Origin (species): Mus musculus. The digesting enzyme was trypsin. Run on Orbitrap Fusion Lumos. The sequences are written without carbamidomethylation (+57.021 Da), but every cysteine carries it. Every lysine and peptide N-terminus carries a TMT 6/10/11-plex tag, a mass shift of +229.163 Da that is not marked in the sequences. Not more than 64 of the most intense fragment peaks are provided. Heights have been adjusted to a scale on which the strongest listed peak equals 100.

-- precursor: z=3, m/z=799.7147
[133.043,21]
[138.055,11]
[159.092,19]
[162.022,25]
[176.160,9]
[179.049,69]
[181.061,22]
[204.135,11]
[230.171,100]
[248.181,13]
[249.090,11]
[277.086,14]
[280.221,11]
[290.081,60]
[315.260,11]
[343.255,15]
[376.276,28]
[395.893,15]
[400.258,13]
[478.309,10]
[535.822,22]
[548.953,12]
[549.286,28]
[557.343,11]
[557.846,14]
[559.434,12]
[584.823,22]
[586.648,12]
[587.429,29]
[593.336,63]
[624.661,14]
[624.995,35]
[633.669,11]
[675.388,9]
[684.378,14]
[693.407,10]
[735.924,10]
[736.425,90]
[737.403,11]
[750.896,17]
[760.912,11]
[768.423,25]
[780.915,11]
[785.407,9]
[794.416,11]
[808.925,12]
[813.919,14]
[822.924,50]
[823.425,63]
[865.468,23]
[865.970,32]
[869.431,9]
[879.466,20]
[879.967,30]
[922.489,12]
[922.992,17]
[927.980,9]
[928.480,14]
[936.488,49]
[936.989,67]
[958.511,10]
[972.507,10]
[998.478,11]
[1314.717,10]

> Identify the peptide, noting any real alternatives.
KPDRDDWESGLNAM[+15.9949]EC [firm, 99%]

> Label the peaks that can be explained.
- immonium C(cam), 133.043
- immonium W, 159.092
- y1, 179.049
- intact tag, 230.171
- y2-H2O, 290.081
- b3++, 400.258
- b4++, 478.309
- b5++, 535.822
- a1, 559.434
- b6-NH3++, 584.823
- b1, 587.429
- b6++, 593.336
- b8++, 750.896
- b9-H2O++, 785.407
- b9++, 794.416
- b10-H2O++, 813.919
- b10++, 822.924
- b10++ isotope, 823.425
- b11++, 879.466
- b11++ isotope, 879.967
- b12-NH3++, 927.980
- b12-NH3++ isotope, 928.480
- b12++, 936.488
- b12++ isotope, 936.989

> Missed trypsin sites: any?
1; cleavage was missed after R4.

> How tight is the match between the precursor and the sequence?
Error in ppm: +3.3 (calculated m/z 799.7120).

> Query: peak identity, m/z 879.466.
Peak m/z 879.466 -> b11++: the first 11 residues (KPDRDDWESGL), charge 2+.

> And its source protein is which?
Ferritin heavy chain (Fth1, P09528), residues 88 to 103.